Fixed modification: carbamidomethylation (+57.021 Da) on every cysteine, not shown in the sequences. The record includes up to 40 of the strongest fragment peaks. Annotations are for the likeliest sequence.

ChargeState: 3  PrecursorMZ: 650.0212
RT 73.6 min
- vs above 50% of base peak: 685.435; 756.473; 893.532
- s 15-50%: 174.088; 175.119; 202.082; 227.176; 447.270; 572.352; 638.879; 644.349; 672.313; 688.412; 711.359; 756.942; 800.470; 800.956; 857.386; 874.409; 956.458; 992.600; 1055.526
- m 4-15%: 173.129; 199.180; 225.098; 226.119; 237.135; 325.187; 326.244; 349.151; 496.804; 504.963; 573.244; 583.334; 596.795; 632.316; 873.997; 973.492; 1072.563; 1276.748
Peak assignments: 175.119 [y1+ +R] | 572.352 [y5+] | 685.435 [y6+ +I] | 756.473 [y7+ +A] | 893.532 [y8+ +H] | 447.270 [y8++] | 992.600 [y9+ +V] | 496.804 [y9++] | 1276.748 [y13+] | 638.879 [y13++] | 688.412 [y14++ +V] | 756.942 [y15++ +H] | 873.997 [y17++ +FS] | 202.082 [b2+ +NS] | 349.151 [b3+ +F] | 573.244 [b5+ +SH] | 672.313 [b6+ +V] | 857.386 [b9+ +GAG] | 956.458 [b10+ +V] | 1055.526 [b11+ +V] | 596.795 [b12++ +H] | 632.316 [b13++ +A] | 174.088 [a2+] | 644.349 [precursor-NH3+++] | 225.098 [int SH] | 237.135 [int HV]
First choice: NSFSHVGAGVVHAINAIVR - very high
PTMs: none
Precursor error: -1.1 ppm
Matched intensity: 76%
Bond coverage: 12 of 18
Protein match: Collagen alpha-2(VI) chain (COL6A2, P12110)
Protein positions: 912-930
Protein's organism: Homo sapiens
Order taken from the database: N1-S2, G7-G9, N15-V18

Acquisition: Sample species: Homo sapiens. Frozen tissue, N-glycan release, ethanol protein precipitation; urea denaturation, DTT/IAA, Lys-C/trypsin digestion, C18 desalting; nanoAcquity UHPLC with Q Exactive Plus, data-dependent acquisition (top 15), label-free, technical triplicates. Conditions of this sample: material: lung tissue; clinical group: adjacent non-malignant lung tissue; method: nanoLC-MS/MS, Q Exactive Plus, data-dependent, label-free. How were the ions fragmented? By HCD.